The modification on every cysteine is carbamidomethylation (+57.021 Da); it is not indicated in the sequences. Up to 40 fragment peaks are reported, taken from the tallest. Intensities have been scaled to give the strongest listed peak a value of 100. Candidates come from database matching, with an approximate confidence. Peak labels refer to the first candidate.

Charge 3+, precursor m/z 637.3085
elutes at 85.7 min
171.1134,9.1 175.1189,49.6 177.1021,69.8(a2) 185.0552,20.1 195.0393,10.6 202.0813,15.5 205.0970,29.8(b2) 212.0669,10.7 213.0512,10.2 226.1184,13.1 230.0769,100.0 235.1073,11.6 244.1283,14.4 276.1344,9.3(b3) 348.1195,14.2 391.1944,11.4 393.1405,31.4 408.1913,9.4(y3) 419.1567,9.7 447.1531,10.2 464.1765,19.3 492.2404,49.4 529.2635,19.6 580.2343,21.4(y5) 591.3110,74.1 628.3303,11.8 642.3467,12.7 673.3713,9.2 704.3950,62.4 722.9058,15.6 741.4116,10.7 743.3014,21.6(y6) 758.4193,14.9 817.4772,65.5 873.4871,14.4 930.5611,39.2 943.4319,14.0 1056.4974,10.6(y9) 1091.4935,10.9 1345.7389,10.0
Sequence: GFALQEHALSLYGN(deam)CTK 0.90
Elemental formula: C84H128N22O27S
Monoisotopic mass: 1908.9040 Da
Mass error: -0.2 ppm
Explained intensity: 18%
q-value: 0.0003
Protein's organism: Cupriavidus metallidurans
Stretches of unproven order: G1-F2, L4-A8, L9-L11, G13-N14, C15-K17

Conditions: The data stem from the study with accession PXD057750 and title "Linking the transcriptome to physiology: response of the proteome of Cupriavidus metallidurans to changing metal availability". Organism: Cupriavidus metallidurans CH34. Recorded for this sample: medium: Tris-buffered mineral salt medium with sodium gluconate. The peptides come from proteins digested with trypsin. The fragmentation method was HCD, and the measurements were made on Orbitrap Exploris 480.